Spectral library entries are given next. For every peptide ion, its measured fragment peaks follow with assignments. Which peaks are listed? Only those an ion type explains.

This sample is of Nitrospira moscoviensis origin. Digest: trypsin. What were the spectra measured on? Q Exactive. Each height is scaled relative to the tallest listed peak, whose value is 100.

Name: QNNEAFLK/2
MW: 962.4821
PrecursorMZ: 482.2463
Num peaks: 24
84.044 54 imm E-H2O
84.081 64 imm K-NH3
86.096 89 imm L/I
87.055 14 imm N
101.071 23 a1
102.055 9 imm E
120.080 36 imm F
129.102 73 y1-H2O
130.086 64 y1-NH3
147.112 100 y1
226.081 20 b2-NH3
244.090 17 int. NE
260.195 38 y2
315.129 12 int. NEA
340.122 10 b3-NH3
407.264 24 y3
468.182 11 b4-H2O
469.165 12 b4-NH3
473.239 19 precursor-H2O 2+
478.298 11 y4
539.217 18 b5-H2O
540.209 8 b5-NH3
589.326 9 y5-H2O
686.286 12 b6-H2O
Match probability: 0.95

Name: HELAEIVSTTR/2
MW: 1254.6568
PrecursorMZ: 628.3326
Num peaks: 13
110.071 100 imm H
112.087 9 imm R-NH3
129.112 6 imm R
175.118 35 y1
239.113 31 a2
249.097 19 b2-H2O
267.107 49 b2
362.179 14 b3-H2O
380.190 11 b3
676.393 11 y6
805.430 13 y7
876.461 18 y8
989.559 41 y9
Match probability: 0.99